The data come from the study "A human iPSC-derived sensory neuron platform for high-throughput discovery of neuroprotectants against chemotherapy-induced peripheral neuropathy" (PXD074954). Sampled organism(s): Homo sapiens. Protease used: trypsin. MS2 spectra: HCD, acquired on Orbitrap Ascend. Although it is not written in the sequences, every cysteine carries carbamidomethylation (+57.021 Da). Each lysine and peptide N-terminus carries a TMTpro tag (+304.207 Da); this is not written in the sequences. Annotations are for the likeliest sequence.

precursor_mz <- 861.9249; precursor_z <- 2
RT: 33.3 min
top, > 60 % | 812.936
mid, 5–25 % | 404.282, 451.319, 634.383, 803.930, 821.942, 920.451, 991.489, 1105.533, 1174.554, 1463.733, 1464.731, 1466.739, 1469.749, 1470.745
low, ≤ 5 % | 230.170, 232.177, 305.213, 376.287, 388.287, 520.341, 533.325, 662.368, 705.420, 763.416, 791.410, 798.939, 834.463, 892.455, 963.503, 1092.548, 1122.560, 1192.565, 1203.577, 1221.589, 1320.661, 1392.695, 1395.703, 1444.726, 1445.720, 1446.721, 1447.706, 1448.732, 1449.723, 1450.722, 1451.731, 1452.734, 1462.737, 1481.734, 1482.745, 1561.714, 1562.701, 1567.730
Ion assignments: 305.21 [cleaved tag], 376.29 [a1], 404.28 [b1], 451.32 [y1], 520.34 [y2-H3PO4], 533.33 [b2], 662.37 [b3], 705.42 [y4-H3PO4], 763.42 [a4], 791.41 [b4], 812.94 [precursor-H3PO4 2+], 834.46 [y5-H3PO4], 892.46 [a5], 920.45 [b5], 963.50 [y6-H3PO4], 991.49 [b6], 1092.55 [y7-H3PO4], 1105.53 [b7], 1174.55 [b8-H3PO4], 1221.59 [y8-H3PO4]
Peptide call: VEEEEANS(ph)K
Posterior probability: 99%
Share of listed intensity explained: 60%
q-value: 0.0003
Measured neutral mass: 1721.835 Da
Order not shown by the fragments: none